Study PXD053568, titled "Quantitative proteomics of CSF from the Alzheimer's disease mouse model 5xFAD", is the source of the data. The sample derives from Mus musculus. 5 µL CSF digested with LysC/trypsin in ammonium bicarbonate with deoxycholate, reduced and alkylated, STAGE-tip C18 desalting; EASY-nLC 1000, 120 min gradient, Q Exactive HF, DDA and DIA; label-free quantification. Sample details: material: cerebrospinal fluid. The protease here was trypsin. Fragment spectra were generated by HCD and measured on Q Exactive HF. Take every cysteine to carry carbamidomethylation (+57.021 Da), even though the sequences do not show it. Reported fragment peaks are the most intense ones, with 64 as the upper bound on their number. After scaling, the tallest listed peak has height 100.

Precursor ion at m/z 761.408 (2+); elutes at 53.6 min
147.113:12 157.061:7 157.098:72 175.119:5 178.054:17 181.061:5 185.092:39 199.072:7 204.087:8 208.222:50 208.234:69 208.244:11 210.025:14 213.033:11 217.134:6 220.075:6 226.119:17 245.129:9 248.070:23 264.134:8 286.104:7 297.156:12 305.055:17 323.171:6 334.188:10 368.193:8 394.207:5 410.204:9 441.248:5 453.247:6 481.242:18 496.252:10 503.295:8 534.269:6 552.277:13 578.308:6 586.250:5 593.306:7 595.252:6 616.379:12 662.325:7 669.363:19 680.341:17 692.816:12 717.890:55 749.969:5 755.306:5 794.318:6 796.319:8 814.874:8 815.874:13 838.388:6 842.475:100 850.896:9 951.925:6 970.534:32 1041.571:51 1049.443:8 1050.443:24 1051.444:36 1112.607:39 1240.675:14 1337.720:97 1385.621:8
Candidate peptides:
#1 SPPQAAQPELSLQR, 99%
Formula: C65H108N20O22 | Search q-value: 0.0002 | Protein match: Receptor-type tyrosine-protein phosphatase-like N (Ptprn, Q60673) | Precursor neutral mass: 1520.801 Da | Order taken from the database: P8-E9, S11-Q13
Marked peaks: 157.098 a2, 175.119 y1, 185.092 b2, 226.119 int PQ, 264.134 b3-H2O, 297.156 int PQA, 323.171 int PPQ, 368.193 int PQAA, 394.207 int PPQA, 410.204 b4, 453.247 a5, 481.242 b5, 496.252 int PQAAQ, 503.295 y4, 534.269 b6-H2O, 552.277 b6, 593.306 int PPQAAQ, 616.379 y5, 662.325 b7-H2O, 669.363 y12^2, 680.341 b7, 717.890 y13^2, 842.475 y7, 970.534 y8, 1041.571 y9, 1112.607 y10, 1240.675 y11, 1337.720 y12